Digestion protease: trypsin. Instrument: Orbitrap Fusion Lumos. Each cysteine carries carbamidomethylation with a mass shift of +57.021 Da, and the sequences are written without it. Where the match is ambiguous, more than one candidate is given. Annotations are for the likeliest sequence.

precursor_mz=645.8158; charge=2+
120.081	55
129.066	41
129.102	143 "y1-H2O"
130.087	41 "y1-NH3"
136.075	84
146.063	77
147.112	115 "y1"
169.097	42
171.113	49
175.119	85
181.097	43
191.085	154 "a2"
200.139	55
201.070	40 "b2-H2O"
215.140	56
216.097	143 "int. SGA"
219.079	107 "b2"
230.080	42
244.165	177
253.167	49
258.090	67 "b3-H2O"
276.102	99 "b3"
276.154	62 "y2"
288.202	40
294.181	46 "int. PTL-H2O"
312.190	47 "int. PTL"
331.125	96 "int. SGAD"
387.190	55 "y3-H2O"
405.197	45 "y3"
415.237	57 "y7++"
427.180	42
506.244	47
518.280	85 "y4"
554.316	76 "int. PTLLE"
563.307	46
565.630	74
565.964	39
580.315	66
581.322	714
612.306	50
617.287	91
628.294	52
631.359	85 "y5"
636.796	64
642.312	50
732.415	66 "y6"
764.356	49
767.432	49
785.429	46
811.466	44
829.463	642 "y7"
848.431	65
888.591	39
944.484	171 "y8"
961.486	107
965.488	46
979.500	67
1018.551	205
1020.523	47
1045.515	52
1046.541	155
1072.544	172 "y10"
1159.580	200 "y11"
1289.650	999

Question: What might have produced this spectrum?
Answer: MSGADPTLLEEK
Reliability: 99%
Next best: n/a

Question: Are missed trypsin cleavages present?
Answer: Zero missed sites.

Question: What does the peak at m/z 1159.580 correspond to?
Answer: At m/z 1159.580: y11, corresponding to the last 11 residues (SGADPTLLEEK), charge 1+.

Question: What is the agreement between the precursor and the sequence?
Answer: By calculation the m/z is 645.8159, which means an error of -0.2 ppm.